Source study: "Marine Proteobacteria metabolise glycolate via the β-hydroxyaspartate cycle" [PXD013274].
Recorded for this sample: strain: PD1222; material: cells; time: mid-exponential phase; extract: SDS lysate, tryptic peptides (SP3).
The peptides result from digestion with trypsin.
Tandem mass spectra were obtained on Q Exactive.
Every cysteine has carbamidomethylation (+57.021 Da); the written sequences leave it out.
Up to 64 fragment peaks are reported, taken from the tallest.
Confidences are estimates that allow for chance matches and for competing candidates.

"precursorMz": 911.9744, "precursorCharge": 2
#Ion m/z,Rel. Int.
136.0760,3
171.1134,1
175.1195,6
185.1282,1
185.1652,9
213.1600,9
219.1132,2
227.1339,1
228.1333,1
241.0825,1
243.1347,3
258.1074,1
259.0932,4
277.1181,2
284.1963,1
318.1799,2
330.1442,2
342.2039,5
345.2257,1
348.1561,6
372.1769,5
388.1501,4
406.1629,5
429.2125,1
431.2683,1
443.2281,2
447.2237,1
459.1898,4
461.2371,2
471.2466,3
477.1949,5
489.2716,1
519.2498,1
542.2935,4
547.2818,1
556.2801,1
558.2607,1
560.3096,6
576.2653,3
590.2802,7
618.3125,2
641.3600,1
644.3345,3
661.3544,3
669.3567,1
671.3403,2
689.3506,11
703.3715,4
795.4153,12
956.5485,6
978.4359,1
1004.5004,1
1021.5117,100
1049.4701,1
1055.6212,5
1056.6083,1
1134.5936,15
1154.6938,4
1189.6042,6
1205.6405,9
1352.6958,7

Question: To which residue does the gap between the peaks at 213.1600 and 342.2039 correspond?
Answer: The two peaks differ by 129.0439; this matches glutamate (E), residue mass 129.0426.

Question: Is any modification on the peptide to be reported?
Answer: Negative.

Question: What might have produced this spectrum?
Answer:
#1 VLEEFAIPEPFSAAFR (confidence 99%)

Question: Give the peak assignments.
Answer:
175.12  y1
795.42  y7
1021.51  y9
1134.59  y10
1205.64  y11
1352.70  y12
213.16  b2
342.20  b3
471.25  b4
618.31  b5
689.35  b6
671.34  b6-H2O
185.17  a2
661.35  a6
185.13  int AI
219.11  int FA
241.08  int EE-H2O
243.13  int LE
259.09  int EE
277.12  int EF
330.14  int EFA-H2O
348.16  int EFA
372.18  int LEE
388.15  int EEF-H2O
406.16  int EEF
461.24  int EFAI
477.19  int EEFA
558.26  int PEPFS

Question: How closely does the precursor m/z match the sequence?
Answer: Theoretical m/z 911.9723; mass error +2.3 ppm.